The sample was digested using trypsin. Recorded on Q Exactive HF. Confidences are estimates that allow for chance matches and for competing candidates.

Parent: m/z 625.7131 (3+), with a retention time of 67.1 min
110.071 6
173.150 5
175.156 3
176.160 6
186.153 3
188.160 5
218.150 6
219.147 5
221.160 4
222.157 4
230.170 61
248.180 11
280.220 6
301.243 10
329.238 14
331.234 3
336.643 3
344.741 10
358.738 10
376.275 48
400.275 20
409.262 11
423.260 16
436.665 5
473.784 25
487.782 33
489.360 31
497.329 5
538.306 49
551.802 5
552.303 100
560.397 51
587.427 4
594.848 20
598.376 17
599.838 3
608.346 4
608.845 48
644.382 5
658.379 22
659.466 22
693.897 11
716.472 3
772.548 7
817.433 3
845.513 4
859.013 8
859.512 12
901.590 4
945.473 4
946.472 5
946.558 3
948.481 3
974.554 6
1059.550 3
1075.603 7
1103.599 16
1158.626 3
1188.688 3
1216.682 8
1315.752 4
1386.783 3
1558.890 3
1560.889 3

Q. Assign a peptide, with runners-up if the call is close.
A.
1. [TMT6plex]-K[TMT6plex]EEEELVALK[TMT6plex] [99%]

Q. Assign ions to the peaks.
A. {"y1": 376.275, "y2": 489.360, "y3": 560.397, "y4": 659.466, "y5": 772.548, "y6": 901.590, "b1": 587.427, "b2": 716.472, "b2(2+)": 358.738, "b3": 845.513, "b3(2+)": 423.260, "b4": 974.554, "b4(2+)": 487.782, "b5": 1103.599, "b5(2+)": 552.303, "b6": 1216.682, "b6(2+)": 608.845, "b7": 1315.752, "b7(2+)": 658.379, "b8": 1386.783, "b8(2+)": 693.897, "b6-H2O(2+)": 599.838, "a4": 946.558, "a5": 1075.603, "a6": 1188.688, "whole tag": 230.170}